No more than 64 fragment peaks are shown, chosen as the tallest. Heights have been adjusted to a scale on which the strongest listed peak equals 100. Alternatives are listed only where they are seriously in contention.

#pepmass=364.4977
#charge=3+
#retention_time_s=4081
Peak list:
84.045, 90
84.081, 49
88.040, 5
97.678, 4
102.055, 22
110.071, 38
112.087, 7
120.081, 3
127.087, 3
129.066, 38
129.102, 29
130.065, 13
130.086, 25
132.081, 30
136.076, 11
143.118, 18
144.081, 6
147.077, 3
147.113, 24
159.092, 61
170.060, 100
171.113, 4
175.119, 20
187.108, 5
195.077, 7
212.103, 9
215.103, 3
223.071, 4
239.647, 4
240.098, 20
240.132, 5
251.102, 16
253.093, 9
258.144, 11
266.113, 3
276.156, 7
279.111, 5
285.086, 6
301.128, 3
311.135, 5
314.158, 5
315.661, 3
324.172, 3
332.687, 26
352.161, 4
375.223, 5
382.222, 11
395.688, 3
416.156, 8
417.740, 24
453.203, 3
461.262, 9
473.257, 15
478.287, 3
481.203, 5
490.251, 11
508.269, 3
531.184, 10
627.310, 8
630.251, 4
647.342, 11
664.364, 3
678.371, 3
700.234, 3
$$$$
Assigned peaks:
84.045 → imm E-H2O
84.081 → imm K-NH3
88.040 → imm D
102.055 → imm E
110.071 → imm H
129.102 → y1-H2O
130.086 → y1-NH3
136.076 → imm Y
147.113 → y1
159.092 → imm W
258.144 → y2-H2O
276.156 → y2
314.158 → y5²⁺
352.161 → internal HDV
375.223 → y3
395.688 → y6²⁺
416.156 → internal DYH
453.203 → y7²⁺
481.203 → internal HDVE
490.251 → y4
531.184 → internal DYHD
627.310 → y5
Potential peptides:
1. WDYHDVEK (prob. 99%)
PTMs: none | Chemical formula: C50H66N12O16 | Calculated mass: 1090.4720 Da | Precursor mass error: -0.6 ppm | Matched intensity: 48% | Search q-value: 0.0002

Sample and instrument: Species in the dataset: Leishmania tarentolae and Trypanosoma cruzi cruzi. Digestion protease: trypsin. Fragment spectra were generated by HCD and measured on Q Exactive.